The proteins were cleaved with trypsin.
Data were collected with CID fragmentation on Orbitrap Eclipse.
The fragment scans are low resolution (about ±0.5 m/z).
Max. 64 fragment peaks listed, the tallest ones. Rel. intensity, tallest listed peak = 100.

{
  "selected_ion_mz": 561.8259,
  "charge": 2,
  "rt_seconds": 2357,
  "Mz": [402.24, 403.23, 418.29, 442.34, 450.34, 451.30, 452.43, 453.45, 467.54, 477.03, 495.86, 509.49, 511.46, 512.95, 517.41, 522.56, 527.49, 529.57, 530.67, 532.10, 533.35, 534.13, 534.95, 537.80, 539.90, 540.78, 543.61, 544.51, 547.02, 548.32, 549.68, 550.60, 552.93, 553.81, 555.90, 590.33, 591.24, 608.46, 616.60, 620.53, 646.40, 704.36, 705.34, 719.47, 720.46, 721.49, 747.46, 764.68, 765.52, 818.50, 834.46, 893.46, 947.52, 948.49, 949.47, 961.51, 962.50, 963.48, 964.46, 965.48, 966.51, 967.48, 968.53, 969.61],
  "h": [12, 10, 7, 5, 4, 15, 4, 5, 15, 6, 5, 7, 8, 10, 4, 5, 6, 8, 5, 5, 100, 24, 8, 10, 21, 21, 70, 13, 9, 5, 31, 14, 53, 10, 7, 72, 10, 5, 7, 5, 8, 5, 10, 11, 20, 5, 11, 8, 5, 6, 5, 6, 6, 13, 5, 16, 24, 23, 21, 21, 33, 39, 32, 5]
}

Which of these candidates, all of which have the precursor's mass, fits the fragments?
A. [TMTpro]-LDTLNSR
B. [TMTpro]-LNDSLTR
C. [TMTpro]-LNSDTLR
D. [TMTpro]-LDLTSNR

[TMTpro]-LDLTSNR (D). Matched ions (b and y): 6 for A, 5 for B, 5 for C and 9 for D.

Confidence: almost certain
Explained peaks:
ion	m/z
b2	533.35
y5	590.33
prec-H2O(2+)	552.93
b6	948.49
b4	747.46
y5 iso1	591.24
y6	705.34
b3	646.40
b1	418.29
b5	834.46
b6 iso1	949.47